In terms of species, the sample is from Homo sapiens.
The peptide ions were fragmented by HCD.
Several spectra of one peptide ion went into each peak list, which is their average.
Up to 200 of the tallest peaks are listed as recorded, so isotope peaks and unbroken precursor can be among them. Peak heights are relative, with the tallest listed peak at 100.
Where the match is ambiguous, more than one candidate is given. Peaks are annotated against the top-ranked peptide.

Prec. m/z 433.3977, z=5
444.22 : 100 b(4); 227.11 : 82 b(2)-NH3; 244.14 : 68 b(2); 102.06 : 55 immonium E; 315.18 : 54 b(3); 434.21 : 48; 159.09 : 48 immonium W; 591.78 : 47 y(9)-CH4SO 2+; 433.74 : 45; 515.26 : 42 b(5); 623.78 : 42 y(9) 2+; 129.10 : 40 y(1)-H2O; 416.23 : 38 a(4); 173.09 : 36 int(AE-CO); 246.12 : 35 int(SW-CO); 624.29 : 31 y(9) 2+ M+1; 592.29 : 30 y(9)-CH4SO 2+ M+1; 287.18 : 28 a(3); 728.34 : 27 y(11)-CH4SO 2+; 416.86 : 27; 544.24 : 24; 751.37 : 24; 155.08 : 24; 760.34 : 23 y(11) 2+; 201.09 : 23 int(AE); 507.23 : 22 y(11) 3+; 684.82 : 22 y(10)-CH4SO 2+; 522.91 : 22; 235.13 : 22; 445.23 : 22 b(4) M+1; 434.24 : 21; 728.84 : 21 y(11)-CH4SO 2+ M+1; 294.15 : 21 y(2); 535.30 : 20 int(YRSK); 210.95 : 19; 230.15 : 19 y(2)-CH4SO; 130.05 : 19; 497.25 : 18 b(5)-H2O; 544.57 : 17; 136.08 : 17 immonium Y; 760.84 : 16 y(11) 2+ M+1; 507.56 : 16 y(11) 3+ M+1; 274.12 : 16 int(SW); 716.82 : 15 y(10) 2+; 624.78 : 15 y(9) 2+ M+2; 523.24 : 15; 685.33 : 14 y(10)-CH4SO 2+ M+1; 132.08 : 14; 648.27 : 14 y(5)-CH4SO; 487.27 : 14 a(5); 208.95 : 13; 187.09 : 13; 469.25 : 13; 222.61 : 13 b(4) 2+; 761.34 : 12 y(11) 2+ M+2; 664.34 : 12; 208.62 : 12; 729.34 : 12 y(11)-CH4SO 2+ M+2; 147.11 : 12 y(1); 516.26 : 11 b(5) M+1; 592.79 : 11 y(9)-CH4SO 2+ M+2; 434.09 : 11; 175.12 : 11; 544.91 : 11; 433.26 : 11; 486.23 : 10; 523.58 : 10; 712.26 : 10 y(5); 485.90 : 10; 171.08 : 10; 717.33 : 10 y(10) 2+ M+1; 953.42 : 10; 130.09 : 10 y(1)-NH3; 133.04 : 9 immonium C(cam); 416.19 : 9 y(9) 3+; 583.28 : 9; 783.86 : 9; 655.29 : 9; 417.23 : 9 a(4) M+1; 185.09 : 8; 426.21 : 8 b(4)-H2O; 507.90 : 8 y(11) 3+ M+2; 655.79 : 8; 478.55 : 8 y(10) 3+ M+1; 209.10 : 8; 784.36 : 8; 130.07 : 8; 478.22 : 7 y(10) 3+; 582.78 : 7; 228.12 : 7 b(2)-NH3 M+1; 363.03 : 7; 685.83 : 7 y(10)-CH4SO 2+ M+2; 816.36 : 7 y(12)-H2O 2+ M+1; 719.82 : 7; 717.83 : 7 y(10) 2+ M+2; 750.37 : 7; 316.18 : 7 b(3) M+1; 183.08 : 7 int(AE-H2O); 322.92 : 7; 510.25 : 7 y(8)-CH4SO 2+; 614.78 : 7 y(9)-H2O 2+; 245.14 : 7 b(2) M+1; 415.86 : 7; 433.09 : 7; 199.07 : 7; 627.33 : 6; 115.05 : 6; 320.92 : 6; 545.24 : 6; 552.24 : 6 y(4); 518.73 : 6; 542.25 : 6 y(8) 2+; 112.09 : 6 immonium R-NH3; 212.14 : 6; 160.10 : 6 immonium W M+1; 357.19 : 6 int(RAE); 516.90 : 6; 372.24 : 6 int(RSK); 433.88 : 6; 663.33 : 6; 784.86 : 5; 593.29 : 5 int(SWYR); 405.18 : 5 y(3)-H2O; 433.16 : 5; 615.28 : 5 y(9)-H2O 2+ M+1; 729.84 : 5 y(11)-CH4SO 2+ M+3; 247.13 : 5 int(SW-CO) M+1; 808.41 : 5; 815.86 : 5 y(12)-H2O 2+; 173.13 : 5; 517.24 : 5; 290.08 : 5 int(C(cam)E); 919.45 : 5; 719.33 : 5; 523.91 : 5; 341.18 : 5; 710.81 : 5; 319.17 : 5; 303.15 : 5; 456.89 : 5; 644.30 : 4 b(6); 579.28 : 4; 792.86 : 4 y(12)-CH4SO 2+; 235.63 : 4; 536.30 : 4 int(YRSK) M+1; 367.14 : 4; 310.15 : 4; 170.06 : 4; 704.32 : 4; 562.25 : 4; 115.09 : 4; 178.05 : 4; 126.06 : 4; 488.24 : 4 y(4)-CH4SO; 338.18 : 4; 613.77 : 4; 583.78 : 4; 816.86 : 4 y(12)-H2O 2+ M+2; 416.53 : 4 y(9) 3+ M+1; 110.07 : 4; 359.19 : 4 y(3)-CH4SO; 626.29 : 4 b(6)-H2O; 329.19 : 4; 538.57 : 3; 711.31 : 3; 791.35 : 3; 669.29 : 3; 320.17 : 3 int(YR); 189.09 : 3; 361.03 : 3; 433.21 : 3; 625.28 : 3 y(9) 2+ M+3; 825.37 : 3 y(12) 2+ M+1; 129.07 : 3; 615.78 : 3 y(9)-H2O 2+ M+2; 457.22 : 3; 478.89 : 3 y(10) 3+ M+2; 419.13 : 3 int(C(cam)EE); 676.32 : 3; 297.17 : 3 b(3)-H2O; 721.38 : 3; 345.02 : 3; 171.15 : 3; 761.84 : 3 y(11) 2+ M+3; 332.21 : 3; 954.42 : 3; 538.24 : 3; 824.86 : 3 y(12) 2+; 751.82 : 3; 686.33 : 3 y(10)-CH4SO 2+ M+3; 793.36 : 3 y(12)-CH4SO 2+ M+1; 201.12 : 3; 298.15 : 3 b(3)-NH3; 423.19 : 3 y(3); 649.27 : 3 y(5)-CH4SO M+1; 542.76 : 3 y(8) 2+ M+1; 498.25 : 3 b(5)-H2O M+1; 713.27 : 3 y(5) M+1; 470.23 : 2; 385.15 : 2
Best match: SRAEAESWYRSKC(cam)EEM(ox)K [0.99]
Modifications: carbamidomethylation on C13 and oxidation on M16 | Theoretical neutral mass: 2161.9521 Da | Matched intensity: 64% | Bond coverage: 13 of 16 | Residues whose order the peaks leave open: S1-R2, R10-K12